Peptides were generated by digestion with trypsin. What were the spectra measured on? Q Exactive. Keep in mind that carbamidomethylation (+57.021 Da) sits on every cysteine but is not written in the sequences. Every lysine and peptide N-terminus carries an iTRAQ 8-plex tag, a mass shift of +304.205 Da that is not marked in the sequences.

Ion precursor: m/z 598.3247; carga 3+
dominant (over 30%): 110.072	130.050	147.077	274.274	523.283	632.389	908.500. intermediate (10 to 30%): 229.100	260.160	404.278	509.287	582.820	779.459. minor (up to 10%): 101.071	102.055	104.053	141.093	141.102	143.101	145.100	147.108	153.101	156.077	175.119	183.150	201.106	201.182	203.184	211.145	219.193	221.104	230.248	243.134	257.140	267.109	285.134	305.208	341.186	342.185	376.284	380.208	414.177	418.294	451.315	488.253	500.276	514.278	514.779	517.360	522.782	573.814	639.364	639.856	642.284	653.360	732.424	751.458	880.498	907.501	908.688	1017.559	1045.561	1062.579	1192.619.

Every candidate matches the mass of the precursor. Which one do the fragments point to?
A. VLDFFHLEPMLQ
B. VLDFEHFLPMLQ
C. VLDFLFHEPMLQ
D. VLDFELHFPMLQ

Answer B: VLDFEHFLPMLQ. Matched b and y fragment ions: 8 for A, 12 for B, 8 for C and 9 for D.

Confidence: confident, 99%
Peak assignments: Imm-H = 110.072, y1-NH3 = 130.050, b6²⁺ = 523.283, y1 = 147.077, b5 = 908.500, b3 = 632.389, b1 = 404.278, b4 = 779.459, y2 = 260.160, int(PM) = 229.100, int(PM-CO) = 201.106, b6 = 1045.561, b8²⁺ = 653.360, Imm-Q = 101.071, Imm-E = 102.055, int(LPM) = 342.185, b2 = 517.360, b6-H2O²⁺ 13C = 514.779, b6-H2O²⁺ = 514.278, y2-NH3 = 243.134, int(FEH) = 414.177, int(HF) = 285.134, int(HF-CO) = 257.140, int(EH) = 267.109, a6 = 1017.559, b7 = 1192.619, a1 = 376.284, int(LP) = 211.145, int(LP-CO) = 183.150, y4 = 488.253, Imm-M = 104.053